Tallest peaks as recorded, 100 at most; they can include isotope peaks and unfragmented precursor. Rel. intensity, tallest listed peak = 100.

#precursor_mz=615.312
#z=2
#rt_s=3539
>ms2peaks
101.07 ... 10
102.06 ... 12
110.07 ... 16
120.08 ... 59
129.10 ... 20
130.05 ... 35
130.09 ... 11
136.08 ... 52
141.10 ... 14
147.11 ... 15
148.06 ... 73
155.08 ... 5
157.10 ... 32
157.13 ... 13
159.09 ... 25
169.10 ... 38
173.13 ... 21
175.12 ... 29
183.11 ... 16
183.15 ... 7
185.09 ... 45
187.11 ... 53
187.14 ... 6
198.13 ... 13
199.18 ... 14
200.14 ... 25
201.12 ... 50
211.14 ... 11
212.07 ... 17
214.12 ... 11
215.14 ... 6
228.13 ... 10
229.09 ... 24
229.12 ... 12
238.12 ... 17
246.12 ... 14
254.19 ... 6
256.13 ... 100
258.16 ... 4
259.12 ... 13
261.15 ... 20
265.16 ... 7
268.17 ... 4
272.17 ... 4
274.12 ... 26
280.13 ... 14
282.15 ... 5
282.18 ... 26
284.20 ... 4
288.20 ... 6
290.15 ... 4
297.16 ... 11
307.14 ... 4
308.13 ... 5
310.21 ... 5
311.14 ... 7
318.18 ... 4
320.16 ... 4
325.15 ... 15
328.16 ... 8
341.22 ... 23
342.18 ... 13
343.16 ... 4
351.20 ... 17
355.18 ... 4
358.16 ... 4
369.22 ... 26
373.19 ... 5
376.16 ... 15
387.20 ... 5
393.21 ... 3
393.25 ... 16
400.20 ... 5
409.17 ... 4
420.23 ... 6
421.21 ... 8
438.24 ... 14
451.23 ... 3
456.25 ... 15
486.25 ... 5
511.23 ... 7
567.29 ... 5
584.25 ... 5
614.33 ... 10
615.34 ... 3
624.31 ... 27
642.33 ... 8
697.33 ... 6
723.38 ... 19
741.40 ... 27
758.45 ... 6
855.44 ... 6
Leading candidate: SPAISWVNNLE
Posterior probability: 99%
Modified residues: none | Calculated mass: 1228.6088 Da | Source protein: UDP-glucose:glycoprotein glucosyltransferase 1 (Uggt1, Q6P5E4) | Protein positions: 455-465 | Species: Mus musculus | Measured neutral mass: 1228.609 Da | Residues the ladder does not order: S1-P2
Explained peaks:
mz,ion
102.06,imm(E)
130.05,y1-H2O
148.06,y1
157.10,a2
159.09,imm(W)
185.09,b2
228.13,a3
238.12,b3-H2O
256.13,b3
261.15,y2
282.18,int. PAI
328.16,int. VNN
341.22,a4
342.18,int. NNL
351.20,b4-H2O
358.16,y3-NH3
369.22,b4
373.19,int. SWV
387.20,int. ISW
400.20,int. WVN
438.24,b5-H2O
456.25,b5
614.33,a6
615.34,a6 iso1
624.31,b6-H2O
642.33,b6
723.38,b7-H2O
741.40,b7
855.44,b8

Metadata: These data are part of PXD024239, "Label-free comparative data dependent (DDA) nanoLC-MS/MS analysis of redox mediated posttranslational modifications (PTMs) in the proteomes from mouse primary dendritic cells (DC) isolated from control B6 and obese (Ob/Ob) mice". Species of origin: Mus musculus. Peptides were produced with trypsin as the protease. Mass spectrometer: Q Exactive HF.